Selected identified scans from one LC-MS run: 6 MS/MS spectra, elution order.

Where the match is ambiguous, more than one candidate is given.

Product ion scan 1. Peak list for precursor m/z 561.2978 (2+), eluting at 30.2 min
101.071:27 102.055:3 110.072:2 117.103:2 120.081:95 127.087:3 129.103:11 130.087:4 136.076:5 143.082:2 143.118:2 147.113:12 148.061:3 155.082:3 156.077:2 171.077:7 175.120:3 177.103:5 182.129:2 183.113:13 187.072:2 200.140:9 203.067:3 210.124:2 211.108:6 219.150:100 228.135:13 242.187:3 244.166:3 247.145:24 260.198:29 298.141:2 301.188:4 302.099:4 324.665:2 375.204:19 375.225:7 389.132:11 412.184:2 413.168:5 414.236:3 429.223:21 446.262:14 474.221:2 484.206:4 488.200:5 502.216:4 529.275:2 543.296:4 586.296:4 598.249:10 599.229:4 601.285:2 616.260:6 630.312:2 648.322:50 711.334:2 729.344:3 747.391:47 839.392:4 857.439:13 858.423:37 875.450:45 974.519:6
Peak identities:
- y1 +K, 147.11
- y2 +L, 260.20
- y3 +D, 375.23
- y4 +A, 446.26
- y6 +SD, 648.32
- y6++, 324.67
- y7 +V, 747.39
- y8 +Q, 875.45
- y9 +V, 974.52
- b2 +FV, 247.15
- b3 +Q, 375.20
- y1-H2O, 129.10
- y1-NH3, 130.09
- y2-H2O, 242.19
- y6-H2O, 630.31
- y8-H2O, 857.44
- y8-NH3, 858.42
- y8-H2O++, 429.22
- b5-H2O, 543.30
- a2, 219.15
- int(DA), 187.07
- int(VQ-CO), 200.14
- int(SD), 203.07
- int(VQ), 228.14
- int(DAD), 302.10
- int(SDAD), 389.13
- int(VQVS), 414.24
- imm Q, 101.07
- imm F, 120.08
Peptide matches:
* FVQVSDADLK - 99%
Theoretical neutral mass: 1120.5764 Da | Precursor mass error: +4.1 ppm | Neutral mass: 1120.581 Da

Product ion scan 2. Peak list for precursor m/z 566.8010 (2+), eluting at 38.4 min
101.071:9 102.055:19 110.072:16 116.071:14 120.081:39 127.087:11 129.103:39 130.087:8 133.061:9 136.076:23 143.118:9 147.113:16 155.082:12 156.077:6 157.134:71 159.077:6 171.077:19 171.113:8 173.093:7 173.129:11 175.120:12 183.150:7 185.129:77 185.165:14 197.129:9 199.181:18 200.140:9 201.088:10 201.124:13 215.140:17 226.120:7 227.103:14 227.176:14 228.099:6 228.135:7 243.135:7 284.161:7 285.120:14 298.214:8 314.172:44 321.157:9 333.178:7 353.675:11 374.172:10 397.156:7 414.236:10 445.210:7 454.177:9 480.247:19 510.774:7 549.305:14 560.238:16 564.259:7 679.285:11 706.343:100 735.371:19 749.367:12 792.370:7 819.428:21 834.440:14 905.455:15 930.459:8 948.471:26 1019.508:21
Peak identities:
- y1 +K, 147.11
- y3 +AD, 333.18
- y4 +F, 480.25
- y6 +PE, 706.34
- y6++, 353.68
- y7 +L, 819.43
- y8 +E, 948.47
- y9 +A, 1019.51
- b2 +LA, 185.13
- b3 +E, 314.17
- y1-H2O, 129.10
- y1-NH3, 130.09
- y8-H2O, 930.46
- a2, 157.13
- int(AE-CO), 173.09
- int(AE), 201.09
- int(EL-CO), 215.14
- int(PE), 227.10
- int(EL), 243.14
- int(PEF), 374.17
- int(PEFA), 445.21
- int(PEFAD), 560.24
- imm E, 102.06
- imm F, 120.08
Peptide matches:
* LAELPEFADK - 98%
Theoretical neutral mass: 1131.5812 Da | Precursor mass error: +5.5 ppm | Neutral mass: 1131.587 Da

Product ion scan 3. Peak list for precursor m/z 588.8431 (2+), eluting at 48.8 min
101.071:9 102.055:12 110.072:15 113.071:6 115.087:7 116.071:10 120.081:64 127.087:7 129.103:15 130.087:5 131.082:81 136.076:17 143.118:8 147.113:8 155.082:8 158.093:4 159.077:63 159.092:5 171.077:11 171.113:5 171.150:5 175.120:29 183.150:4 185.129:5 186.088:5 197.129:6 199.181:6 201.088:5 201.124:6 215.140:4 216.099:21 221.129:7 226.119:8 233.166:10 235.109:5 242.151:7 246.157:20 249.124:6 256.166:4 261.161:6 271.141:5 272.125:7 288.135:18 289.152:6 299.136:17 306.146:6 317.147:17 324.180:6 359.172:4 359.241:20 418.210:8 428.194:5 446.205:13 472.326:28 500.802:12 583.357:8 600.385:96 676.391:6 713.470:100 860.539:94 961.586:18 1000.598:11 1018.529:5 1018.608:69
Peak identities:
- y1 +R, 175.12
- y2 +A, 246.16
- y3 +L, 359.24
- y4 +I, 472.33
- y5 +Q, 600.39
- y6 +I, 713.47
- y7 +F, 860.54
- y8 +T, 961.59
- y9 +G, 1018.61
- b2 +SA, 159.08
- b3 +G, 216.10
- b4 +T, 317.15
- y1-NH3, 158.09
- y5-NH3, 583.36
- y9-H2O, 1000.60
- y9-H2O++, 500.80
- b4-H2O, 299.14
- b5-H2O, 446.21
- a2, 131.08
- a4, 289.15
- int(LA), 185.13
- int(TF-CO), 221.13
- int(FI-CO), 233.17
- int(IQ), 242.15
- int(TF), 249.12
- int(FI), 261.16
- int(GTF-H2O), 288.14
- int(GTF), 306.15
- imm Q, 101.07
- imm F, 120.08
Peptide matches:
* SAGTFIQILAR - 99%
Theoretical neutral mass: 1175.6663 Da | Precursor mass error: +4.6 ppm | Neutral mass: 1175.672 Da

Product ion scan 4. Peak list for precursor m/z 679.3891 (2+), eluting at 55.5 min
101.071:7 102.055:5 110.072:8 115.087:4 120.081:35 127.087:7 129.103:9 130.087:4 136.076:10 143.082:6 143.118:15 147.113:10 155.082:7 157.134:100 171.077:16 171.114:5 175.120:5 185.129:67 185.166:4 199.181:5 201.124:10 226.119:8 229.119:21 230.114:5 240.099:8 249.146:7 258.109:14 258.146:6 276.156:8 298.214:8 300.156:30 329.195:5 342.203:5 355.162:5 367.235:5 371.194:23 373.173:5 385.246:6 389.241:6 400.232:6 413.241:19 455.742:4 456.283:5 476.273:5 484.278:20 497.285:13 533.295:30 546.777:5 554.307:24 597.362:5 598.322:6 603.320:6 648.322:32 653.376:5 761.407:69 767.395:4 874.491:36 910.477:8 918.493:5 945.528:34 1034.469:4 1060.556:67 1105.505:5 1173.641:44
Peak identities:
- y1 +K, 147.11
- y2 +E, 276.16
- y3 +I, 389.24
- y4 +S, 476.27
- y5 +G, 533.30
- y6 +D, 648.32
- y7 +L, 761.41
- y8 +I, 874.49
- y9 +A, 945.53
- y10 +D, 1060.56
- y11 +I, 1173.64
- b2 +AI, 185.13
- b3 +I, 298.21
- b4 +D, 413.24
- b5 +A, 484.28
- b6 +I, 597.36
- y1-H2O, 129.10
- y1-NH3, 130.09
- y2-H2O, 258.15
- a2, 157.13
- a4, 385.25
- a5, 456.28
- int(SI), 201.12
- int(ID), 229.12
- int(IDA), 300.16
- int(IID), 342.20
- int(LDGS), 373.17
- imm E, 102.06
Peptide matches:
* AIIDAILDGSIEK - 99%
Theoretical neutral mass: 1356.7500 Da | Precursor mass error: +10.0 ppm | Neutral mass: 1356.764 Da

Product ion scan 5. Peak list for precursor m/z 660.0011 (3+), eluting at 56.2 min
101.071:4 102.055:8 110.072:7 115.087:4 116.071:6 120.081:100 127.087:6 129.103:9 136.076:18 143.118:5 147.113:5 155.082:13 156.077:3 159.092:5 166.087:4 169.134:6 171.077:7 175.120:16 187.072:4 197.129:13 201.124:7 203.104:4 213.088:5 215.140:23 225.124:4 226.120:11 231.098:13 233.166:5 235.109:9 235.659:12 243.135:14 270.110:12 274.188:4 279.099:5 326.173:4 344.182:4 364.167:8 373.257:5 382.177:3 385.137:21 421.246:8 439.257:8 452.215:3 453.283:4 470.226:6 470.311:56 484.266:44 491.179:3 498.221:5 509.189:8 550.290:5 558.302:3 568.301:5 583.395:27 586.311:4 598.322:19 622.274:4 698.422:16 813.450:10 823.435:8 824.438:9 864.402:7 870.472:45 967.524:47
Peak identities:
- y1 +R, 175.12
- y2 +V, 274.19
- y3 +V, 373.26
- y4 +P, 470.31
- y4++, 235.66
- y5 +L, 583.40
- y6 +D, 698.42
- y7 +D, 813.45
- y8 +G, 870.47
- y9 +P, 967.52
- y9++, 484.27
- b2 +EL, 243.14
- b5 +LTE, 586.31
- b7 +YD, 864.40
- y4-NH3, 453.28
- b2-H2O, 225.12
- b4-H2O, 439.26
- b5-H2O, 568.30
- a1, 102.06
- a2, 215.14
- int(PG-CO), 127.09
- int(PG), 155.08
- int(PV-CO), 169.13
- int(PV), 197.13
- int(TE-CO), 203.10
- int(TE-H2O), 213.09
- int(TE), 231.10
- int(PGD), 270.11
- int(YD), 279.10
- int(DLP), 326.17
- int(LTE), 344.18
- int(PGDD), 385.14
- int(PGDDL), 498.22
- int(TEYD), 509.19
- imm F, 120.08
- imm Y, 136.08
Peptide matches:
* ELLTEYDFPGDDLPVVR - 98%
Theoretical neutral mass: 1976.9731 Da | Precursor mass error: +4.2 ppm | Neutral mass: 1976.981 Da

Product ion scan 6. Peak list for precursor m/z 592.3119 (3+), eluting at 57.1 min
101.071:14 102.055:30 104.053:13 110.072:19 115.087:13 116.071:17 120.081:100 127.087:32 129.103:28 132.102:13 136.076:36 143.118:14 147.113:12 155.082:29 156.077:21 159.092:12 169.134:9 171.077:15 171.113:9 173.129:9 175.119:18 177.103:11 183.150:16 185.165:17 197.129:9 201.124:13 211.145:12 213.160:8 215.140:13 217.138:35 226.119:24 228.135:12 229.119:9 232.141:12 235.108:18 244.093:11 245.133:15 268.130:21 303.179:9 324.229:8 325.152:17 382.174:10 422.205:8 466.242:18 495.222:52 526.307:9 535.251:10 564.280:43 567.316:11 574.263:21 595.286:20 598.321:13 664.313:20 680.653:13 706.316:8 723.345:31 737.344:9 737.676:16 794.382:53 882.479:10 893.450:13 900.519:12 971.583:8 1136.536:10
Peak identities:
- y1 +R, 175.12
- y2 +G, 232.14
- y3 +A, 303.18
- y4 +Y, 466.24
- y5 +E, 595.29
- y6 +Q, 723.35
- y7 +A, 794.38
- y8 +V, 893.45
- y10 +NE, 1136.54
- b2 +MI, 245.13
- b5 +API, 526.31
- b8 +LNE, 882.48
- y6-NH3, 706.32
- a2, 217.14
- int(PIL), 324.23
- int(PILNE), 567.32
- imm Q, 101.07
- imm E, 102.06
- imm M, 104.05
- imm Y, 136.08
Peptide matches:
* MIAPILNEVAQEYAGR - 99%
Theoretical neutral mass: 1773.9084 Da | Precursor mass error: +3.1 ppm | Neutral mass: 1773.914 Da

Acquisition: enzyme=trypsin. The measurements used Orbitrap Exploris 480 as the mass spectrometer and HCD for fragmentation.